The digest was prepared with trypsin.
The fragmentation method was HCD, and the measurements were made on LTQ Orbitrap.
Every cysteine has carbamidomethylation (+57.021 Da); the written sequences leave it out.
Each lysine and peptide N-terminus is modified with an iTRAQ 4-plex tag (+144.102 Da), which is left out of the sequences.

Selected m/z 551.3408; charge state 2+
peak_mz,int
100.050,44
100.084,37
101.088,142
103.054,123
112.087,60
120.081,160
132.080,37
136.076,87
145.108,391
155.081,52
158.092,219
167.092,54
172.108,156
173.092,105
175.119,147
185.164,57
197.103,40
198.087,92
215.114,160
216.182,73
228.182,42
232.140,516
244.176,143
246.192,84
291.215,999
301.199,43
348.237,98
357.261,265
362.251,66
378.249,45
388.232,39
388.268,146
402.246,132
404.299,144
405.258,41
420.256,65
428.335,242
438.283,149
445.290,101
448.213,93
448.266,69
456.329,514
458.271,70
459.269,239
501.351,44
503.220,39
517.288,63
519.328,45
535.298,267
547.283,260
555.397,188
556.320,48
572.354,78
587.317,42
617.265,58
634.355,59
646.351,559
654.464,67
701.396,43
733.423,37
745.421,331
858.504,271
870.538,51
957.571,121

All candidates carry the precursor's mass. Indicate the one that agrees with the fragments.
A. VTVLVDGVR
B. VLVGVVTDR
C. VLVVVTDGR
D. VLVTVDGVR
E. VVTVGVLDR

Candidate C.

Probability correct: 99%
Peak annotations:
ion	m/z
immonium R-NH3	112.087
intact tag	145.108
y1-NH3+	158.092
y1+	175.119
y2-NH3+	215.114
a1+	216.182
y2+	232.140
b1+	244.176
b2+	357.261
a3+	428.335
y4+	448.213
b3+	456.329
y5+	547.283
b4+	555.397
y6+	646.351
b5+	654.464
y7+	745.421
y8+	858.504
b7+	870.538